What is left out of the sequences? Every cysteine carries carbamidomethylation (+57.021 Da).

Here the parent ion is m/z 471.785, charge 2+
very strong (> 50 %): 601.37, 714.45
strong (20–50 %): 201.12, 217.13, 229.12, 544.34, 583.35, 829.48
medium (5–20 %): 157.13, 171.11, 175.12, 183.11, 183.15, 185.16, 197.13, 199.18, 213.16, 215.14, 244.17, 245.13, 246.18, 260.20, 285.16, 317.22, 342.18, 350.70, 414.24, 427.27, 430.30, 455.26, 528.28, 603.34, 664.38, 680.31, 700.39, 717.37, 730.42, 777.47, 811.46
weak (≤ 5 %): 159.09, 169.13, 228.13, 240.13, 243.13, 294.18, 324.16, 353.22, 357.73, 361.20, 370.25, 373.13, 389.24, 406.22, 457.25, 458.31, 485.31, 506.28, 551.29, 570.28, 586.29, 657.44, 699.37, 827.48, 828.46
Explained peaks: y2 (260.20); y3 (317.22); y4 (430.30); y5²⁺ (244.17); y6 (544.34); y7 (601.37); y8 (714.45); y8²⁺ (357.73); y9 (829.48); b2 (229.12); a2 (201.12); internal IG (171.11); internal IGG (228.13); internal IGGG (285.16)
Suggested sequence: LDIGGGLGIK
Reliability: very strong, 99%
PTMs: none | Chemical formula: C42H75N11O13 | Explained intensity: 50% | From protein: Diaminopimelate decarboxylase (lysA, O67262) | Location: 239-248 | Organism: Aquifex aeolicus | Measured neutral mass: 941.555 Da

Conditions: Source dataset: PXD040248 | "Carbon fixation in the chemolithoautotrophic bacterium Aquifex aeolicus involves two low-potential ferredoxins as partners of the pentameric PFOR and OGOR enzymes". The sample originates from Aquifex aeolicus. Sample conditions: strain: VF5; material: cells; medium: SME mineral medium with thiosulfate under H2/CO2; time: late exponential phase; extract: total protein extract (5% SDS), S-Trap digestion. Enzyme used for proteolysis: trypsin. Data were collected with HCD fragmentation on Q Exactive.